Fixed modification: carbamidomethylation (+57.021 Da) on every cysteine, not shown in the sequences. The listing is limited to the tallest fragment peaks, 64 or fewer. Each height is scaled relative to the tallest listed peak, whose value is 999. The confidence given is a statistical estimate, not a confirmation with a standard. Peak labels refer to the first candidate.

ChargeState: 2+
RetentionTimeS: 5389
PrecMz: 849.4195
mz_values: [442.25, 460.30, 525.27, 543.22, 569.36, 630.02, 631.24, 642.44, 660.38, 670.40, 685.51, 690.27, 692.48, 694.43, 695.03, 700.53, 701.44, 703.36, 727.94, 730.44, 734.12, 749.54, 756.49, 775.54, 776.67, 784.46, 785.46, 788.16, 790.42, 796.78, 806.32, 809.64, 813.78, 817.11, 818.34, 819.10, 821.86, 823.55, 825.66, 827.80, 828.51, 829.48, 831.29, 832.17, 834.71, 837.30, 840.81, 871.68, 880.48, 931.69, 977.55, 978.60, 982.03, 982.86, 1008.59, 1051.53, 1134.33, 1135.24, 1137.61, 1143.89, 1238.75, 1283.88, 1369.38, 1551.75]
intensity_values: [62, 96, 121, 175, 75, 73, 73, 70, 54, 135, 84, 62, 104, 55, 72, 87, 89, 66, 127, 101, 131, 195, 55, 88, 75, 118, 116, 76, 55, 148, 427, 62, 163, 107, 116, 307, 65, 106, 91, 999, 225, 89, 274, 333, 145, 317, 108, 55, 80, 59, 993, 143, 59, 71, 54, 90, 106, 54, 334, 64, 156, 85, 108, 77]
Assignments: 692.48 -> y6, 749.54 -> y7, 880.48 -> y8, 977.55 -> y9, 1137.61 -> y10, 569.36 -> y10 2+, 1238.75 -> y11, 670.40 -> y12 2+, 727.94 -> y13 2+, 784.46 -> y14 2+, 460.30 -> b4, 818.34 -> b7, 1551.75 -> b14, 775.54 -> y14-H2O 2+, 442.25 -> b4-H2O, 543.22 -> b5-H2O, 703.36 -> b6-H2O, 790.42 -> a7, 978.60 -> y9 isotope
Candidate peptides:
1. [Carbamyl]-SLDTTCPMGPVLVHK, fairly high
Molecular formula: C72H120N20O23S2; Theoretical neutral mass: 1696.8277 Da; Error: -1.9 ppm; Backbone bonds with an ion: 10 of 14; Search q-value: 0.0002; Protein: Oxaloacetate tautomerase YisK (yisK, O06724); Protein positions: 197-211

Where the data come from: The material is from Bacillus subtilis subsp. subtilis str. 168. The sample: strain: 168 trp+; material: cells; extract: Lys-C digest; method: LTQ Orbitrap Elite, CID. Fragmentation was done with CID. Expect fragment mass errors of up to 0.5 m/z.